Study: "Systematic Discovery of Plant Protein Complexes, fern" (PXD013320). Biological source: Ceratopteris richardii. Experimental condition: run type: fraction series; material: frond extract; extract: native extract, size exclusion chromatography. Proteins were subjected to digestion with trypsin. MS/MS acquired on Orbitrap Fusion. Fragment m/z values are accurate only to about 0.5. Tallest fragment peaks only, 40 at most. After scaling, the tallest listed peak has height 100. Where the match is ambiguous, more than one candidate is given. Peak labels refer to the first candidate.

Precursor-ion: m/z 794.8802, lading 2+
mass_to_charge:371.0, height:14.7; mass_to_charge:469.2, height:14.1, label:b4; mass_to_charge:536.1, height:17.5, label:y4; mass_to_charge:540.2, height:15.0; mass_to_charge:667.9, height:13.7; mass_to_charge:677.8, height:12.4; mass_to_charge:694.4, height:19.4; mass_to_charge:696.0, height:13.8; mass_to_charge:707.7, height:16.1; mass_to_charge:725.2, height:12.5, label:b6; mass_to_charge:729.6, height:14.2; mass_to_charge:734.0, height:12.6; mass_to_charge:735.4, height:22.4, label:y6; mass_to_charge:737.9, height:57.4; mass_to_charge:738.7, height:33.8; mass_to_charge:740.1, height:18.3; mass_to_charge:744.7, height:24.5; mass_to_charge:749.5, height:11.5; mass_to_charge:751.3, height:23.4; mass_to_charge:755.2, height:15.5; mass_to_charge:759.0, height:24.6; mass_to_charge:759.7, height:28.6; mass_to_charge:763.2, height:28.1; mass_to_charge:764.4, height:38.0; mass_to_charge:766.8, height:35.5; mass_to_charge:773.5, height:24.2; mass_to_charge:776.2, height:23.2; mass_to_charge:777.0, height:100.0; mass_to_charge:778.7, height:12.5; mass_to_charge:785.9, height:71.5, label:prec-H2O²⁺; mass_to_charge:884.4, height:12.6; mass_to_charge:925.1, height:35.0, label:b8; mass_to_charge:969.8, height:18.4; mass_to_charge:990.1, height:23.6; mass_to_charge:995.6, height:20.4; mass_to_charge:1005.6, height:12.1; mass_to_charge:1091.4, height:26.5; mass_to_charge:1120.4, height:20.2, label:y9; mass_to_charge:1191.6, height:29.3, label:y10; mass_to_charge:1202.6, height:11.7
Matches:
- [Acetyl]-AHFAQQEAQDFVR, 0.99
Modifications: acetylation on the N-terminus
Chemical formula: C70H101N21O22
Error: +1.8 ppm
Backbone bonds with an ion: 6 of 12
Source protein: Protein transport protein SEC23 (KP509_01G119200, A0A8T2VPZ8)
Location: 2-14
Taxon: Ceratopteris richardii
Measured neutral mass: 1587.746 Da
Order not fixed by the main ion series: A1-F3, D10-R13